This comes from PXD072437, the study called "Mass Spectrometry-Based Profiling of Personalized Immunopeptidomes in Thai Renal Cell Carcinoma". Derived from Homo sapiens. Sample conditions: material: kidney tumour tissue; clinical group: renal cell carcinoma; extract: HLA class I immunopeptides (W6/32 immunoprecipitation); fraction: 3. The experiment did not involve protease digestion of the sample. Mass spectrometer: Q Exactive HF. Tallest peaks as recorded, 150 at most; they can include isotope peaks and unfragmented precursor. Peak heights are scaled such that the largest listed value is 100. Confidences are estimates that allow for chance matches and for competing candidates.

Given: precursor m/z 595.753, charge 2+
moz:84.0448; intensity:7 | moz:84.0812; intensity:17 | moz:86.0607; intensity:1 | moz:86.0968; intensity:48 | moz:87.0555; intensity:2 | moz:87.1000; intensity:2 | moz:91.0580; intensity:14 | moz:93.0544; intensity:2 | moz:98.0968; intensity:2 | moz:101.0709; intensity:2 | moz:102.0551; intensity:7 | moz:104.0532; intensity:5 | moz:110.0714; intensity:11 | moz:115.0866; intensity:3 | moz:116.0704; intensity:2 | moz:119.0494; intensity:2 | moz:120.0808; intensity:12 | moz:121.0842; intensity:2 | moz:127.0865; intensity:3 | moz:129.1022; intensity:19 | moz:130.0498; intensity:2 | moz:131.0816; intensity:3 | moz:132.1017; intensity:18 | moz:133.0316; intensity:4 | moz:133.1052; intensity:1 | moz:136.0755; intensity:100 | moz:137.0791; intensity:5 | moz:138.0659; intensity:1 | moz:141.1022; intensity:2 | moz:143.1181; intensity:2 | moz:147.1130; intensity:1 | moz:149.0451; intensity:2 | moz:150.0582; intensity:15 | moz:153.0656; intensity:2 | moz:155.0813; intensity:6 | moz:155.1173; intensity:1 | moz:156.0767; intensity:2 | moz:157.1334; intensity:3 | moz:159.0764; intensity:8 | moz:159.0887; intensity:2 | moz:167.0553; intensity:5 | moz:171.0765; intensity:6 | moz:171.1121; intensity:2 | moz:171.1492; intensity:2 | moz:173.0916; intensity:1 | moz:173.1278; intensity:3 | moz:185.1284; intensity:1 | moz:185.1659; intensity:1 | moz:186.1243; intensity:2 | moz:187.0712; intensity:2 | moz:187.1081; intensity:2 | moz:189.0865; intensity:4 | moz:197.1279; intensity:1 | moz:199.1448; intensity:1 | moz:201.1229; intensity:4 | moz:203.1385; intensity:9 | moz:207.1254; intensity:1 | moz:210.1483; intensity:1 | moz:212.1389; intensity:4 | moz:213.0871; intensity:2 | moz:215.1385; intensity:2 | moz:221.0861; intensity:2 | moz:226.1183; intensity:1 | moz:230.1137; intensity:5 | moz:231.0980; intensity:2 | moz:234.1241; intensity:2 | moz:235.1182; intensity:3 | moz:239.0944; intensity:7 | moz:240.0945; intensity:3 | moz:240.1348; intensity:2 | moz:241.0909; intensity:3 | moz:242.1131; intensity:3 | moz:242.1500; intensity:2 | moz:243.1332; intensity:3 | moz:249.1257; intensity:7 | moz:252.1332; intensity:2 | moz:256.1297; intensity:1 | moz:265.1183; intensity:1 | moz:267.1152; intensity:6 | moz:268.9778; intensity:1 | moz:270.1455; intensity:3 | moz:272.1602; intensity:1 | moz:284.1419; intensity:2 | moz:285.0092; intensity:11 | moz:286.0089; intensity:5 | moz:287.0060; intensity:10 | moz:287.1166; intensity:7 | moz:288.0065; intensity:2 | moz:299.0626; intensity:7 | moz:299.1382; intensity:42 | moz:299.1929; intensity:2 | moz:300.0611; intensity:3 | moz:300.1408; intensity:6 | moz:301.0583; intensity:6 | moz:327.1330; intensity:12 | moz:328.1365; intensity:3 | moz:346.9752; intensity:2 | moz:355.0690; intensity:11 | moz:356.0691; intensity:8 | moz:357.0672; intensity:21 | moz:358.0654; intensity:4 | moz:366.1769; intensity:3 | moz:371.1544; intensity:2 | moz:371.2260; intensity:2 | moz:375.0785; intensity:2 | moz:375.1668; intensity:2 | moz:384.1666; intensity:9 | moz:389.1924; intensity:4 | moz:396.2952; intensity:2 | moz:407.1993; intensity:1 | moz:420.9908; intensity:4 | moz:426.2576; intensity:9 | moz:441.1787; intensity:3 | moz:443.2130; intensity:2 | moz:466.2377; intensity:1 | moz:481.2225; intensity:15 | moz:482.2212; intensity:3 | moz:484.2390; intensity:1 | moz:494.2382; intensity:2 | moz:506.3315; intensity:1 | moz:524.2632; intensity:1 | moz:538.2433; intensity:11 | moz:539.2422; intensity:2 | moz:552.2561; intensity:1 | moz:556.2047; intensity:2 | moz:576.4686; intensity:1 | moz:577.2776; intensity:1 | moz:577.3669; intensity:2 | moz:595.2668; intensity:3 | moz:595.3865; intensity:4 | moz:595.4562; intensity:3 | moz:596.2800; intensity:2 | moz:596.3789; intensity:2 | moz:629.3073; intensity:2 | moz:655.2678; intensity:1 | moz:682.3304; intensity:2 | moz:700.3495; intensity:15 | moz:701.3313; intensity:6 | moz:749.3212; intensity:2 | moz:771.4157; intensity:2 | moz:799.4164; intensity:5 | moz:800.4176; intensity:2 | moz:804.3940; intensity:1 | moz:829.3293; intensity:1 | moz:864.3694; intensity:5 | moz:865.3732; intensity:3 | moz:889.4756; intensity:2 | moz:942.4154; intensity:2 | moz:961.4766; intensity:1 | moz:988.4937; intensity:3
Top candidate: YYYYGPPHM
Probability: 99%
Modifications: none
Monoisotopic mass: 1189.4903 Da
Share of listed intensity explained: 33%
Bonds covered: 6 of 8
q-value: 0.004
Protein: Heterogeneous nuclear ribonucleoprotein Q (SYNCRIP, O60506)
Location: 431-439
Protein's organism: Homo sapiens
Neutral mass: 1189.491 Da
Residues the ladder does not order: none
What each peak is:
104.05  imm M
110.07  imm H
136.08  imm Y
137.08  imm Y isotope
150.06  y1
252.13  int(GPP)
287.12  y2
299.14  a2
300.14  a2 isotope
327.13  b2
328.14  b2 isotope
384.17  y3
389.19  int(GPPH)
481.22  y4
482.22  y4 isotope
538.24  y5
539.24  y5 isotope
864.37  y7
865.37  y7 isotope